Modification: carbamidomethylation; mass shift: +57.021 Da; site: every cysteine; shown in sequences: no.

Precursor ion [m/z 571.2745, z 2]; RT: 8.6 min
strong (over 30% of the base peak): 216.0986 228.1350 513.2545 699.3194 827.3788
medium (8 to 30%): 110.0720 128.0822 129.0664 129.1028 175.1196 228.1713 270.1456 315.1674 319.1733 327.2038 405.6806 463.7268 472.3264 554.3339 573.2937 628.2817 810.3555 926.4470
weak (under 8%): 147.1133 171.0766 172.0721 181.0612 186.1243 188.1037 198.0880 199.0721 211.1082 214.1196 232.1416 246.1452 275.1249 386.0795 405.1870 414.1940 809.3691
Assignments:
y_1 +R 175.1196
y_2 +G 232.1416
y_3 +S 319.1733
y_5 +GH 513.2545
y_6 +D 628.2817
y_7 +A 699.3194
y_8 +Q 827.3788
y_8^2+ 414.1940
y_9 +V 926.4470
y_9^2+ 463.7268
b_2 +TN 216.0986
b_3 +V 315.1674
y_8-18 809.3691
y_8-17 810.3555
y_8-18^2+ 405.1870
y_8-17^2+ 405.6806
b_2-18 198.0880
b_2-17 199.0721
a_2 188.1037
internal NV-28 186.1243
internal NV 214.1196
internal VQ 228.1350
immonium H 110.0720
First choice: TNVQADGHSGR [very high]
Modifications: none | Chemical formula: C44H72N18O18 | Calculated monoisotopic mass: 1140.5272 Da | Precursor mass error: +6.3 ppm | Share of listed intensity explained: 74% | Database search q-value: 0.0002 | Observed mass: 1140.534 Da

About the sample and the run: Proteolysis was carried out with trypsin. Mass spectrometer Q Exactive HF-X, fragmentation HCD.